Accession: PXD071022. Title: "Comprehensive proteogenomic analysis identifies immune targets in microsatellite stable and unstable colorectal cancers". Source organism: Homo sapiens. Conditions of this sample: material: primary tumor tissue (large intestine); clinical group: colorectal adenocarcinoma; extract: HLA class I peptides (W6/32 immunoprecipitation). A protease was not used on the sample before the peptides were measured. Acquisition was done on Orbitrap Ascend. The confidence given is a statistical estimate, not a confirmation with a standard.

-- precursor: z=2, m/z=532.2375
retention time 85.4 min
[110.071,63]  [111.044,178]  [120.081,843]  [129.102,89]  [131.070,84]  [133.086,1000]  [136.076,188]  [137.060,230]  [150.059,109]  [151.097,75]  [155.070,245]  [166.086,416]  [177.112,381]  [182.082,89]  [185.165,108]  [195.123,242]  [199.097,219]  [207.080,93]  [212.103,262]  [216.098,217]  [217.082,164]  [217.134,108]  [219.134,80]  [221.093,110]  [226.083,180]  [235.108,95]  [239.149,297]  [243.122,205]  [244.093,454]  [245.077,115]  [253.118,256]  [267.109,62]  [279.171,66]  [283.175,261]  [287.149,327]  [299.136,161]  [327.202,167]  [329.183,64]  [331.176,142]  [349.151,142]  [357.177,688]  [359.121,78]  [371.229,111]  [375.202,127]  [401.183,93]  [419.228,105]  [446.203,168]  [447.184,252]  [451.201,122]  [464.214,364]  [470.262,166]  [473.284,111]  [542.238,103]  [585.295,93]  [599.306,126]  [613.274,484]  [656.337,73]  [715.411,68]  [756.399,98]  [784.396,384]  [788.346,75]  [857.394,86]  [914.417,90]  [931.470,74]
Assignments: immonium H = 110.071, immonium F = 120.081, y1 = 150.059, y2 = 207.080, b2 = 267.109, y4 = 451.201, b4 = 542.238, b5 = 613.274, b7 = 857.394, b8 = 914.417
Peptide call: HEFQAPFGM (near certain)
Mods: none
Calculated monoisotopic mass: 1062.4593 Da
Explained intensity: 16%
Precursor neutral mass: 1062.460 Da